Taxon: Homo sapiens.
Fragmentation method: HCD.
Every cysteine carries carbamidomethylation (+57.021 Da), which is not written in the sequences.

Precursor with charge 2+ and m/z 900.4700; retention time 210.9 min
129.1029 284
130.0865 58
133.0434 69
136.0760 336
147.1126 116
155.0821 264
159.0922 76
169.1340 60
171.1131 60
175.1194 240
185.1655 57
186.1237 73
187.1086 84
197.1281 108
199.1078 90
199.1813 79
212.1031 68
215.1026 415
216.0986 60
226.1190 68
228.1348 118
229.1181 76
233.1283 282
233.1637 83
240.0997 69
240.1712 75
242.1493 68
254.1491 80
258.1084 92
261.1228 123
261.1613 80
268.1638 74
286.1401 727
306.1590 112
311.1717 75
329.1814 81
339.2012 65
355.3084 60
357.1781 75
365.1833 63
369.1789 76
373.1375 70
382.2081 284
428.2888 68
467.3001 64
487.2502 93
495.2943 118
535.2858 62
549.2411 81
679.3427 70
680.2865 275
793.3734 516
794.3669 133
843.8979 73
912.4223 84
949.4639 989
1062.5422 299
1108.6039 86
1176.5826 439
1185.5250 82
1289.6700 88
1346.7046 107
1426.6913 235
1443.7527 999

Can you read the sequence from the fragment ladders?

Neutral precursor mass: 1798.925 Da, from m/z 900.4700 at charge 2+.

y-ion ladder, read starting at the C-terminus, from H2O plus a proton (19.018):
y1 175.1194: +156.1016 = R
y2 306.1590: +131.0396 = M
y4 549.2411: +243.0821 = a gap that fits D + Q, or E + N, or G + W (order open)
y5 680.2865: +131.0454 = M
y6 793.3734: +113.0869 = L/I
y ion 949.4639: +156.0905 = a gap that fits R, or G + V (order open)
y ion 1062.5422: +113.0783 = L/I
y ion 1176.5826: +114.0404 = N
y ion 1289.6700: +113.0874 = L/I
y ion 1346.7046: +57.0346 = G
y ion 1443.7527: +97.0481 = P
Going from the last y ion to the whole peptide (MH+): 356.18 = a gap that this step does not resolve

Starting from a proton (1.007), the b series reads from the N-terminus:
b2 215.1026: +214.0953 = a gap that fits D + V (order open)
b3 286.1401: +71.0375 = A
b4 357.1781: +71.0380 = A

Reading, N- to C-terminus: [214.0953 Da]AAPGLNL[156.0905 Da]LM[243.0821 Da]MR (unresolved stretches are given as masses). Read L as L or I.

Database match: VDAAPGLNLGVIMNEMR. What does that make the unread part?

214.0953 Da is VD, whose residues add up to 214.095.
156.0905 Da is GV, whose residues add up to 156.090.
243.0821 Da is NE, whose residues add up to 243.086.
Total: 1798.907 Da calculated, 1798.925 Da from the precursor.

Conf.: 0.90
Ion assignments: 155.08 (int(PG)), 171.11 (int(GL)), 175.12 (y1), 187.11 (a2), 215.10 (b2), 226.12 (int(APG)), 228.13 (int(LN)), 258.11 (int(DAA)), 268.16 (int(PGL)), 286.14 (b3), 306.16 (y2), 329.18 (a4), 339.20 (int(APGL)), 357.18 (b4), 382.21 (int(PGLN)), 495.29 (int(PGLNL)), 549.24 (y4), 680.29 (y5), 793.37 (y6), 949.46 (y8), 1062.54 (y9), 1176.58 (y10), 1289.67 (y11), 1346.70 (y12), 1443.75 (y13)